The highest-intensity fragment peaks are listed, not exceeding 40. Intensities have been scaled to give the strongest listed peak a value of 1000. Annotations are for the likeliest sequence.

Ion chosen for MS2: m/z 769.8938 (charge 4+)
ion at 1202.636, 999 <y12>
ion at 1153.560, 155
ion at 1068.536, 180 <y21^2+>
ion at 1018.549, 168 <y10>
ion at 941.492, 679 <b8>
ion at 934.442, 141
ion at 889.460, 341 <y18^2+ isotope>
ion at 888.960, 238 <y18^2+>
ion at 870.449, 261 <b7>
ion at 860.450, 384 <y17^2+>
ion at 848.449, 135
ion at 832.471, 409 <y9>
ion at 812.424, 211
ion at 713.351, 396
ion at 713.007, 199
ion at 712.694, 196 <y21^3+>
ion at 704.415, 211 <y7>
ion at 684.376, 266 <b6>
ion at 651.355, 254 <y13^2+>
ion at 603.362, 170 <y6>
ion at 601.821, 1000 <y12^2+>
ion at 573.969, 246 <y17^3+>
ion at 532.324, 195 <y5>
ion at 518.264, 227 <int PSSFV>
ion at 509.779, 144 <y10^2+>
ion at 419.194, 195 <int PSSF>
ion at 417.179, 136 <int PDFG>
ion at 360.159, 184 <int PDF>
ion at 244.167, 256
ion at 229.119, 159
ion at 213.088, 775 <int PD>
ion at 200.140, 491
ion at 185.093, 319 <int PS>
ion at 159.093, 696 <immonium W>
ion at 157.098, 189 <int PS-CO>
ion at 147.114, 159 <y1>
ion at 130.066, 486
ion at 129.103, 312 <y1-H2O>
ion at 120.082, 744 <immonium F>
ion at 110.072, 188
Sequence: KLQQADWAPDFGPSSFVPSWGATATGARK (very strong, 99%)
Elemental formula: C140H206N38O41; Monoisotopic mass: 3075.5203 Da; Precursor mass error: +8.4 ppm; Share of listed intensity explained: 78%; Bonds covered: 13 of 28; Protein match: Formimidoyltransferase-cyclodeaminase (FTCD, O95954); Residues: 152-180

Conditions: The sample comes from Homo sapiens. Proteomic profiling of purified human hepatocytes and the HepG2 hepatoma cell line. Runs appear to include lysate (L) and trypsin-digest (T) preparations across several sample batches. Recorded for this sample: method: Q Exactive, LC-MS/MS. The digest was prepared with trypsin. Fragment ions were generated by HCD.